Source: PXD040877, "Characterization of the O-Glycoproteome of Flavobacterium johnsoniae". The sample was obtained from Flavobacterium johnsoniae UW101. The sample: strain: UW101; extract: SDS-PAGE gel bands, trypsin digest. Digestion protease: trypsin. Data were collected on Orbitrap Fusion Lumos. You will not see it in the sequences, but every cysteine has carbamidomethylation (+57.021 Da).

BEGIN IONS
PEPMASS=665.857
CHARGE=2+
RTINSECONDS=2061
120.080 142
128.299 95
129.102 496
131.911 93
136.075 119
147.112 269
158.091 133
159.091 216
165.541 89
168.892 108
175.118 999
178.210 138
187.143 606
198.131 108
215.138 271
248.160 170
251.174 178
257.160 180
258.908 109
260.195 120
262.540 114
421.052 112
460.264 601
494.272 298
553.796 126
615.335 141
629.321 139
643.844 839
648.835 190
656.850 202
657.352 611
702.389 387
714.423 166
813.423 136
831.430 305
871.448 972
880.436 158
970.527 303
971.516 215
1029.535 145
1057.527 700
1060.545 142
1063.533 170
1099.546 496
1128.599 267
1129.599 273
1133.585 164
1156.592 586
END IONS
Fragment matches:
| m/z | ion |
|---|---|
| 158.091 | y1-17 |
| 159.091 | imm(W) |
| 175.118 | y1 |
| 187.143 | a2 |
| 215.138 | b2 |
| 257.160 | y2-17 |
| 460.264 | y3 |
| 494.272 | y7^2+ |
| 615.335 | y9^2+ |
| 629.321 | b5 |
| 656.850 | prec-18^2+ |
| 702.389 | y5 |
| 813.423 | y6-18 |
| 831.430 | y6 |
| 871.448 | b7 |
| 1029.535 | a8 |
| 1057.527 | b8 |
| 1099.546 | y8-17 |
| 1128.599 | a9 |
| 1129.599 | a9 iso1 |
| 1156.592 | b9 |
Candidates:
#1 TLERELEWVR, probability 99%
Mods: none; Explained intensity: 59%; Bond coverage: 8 of 9; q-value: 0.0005; Protein's organism: Flavobacterium johnsoniae; Stretches of unproven order: L6-E7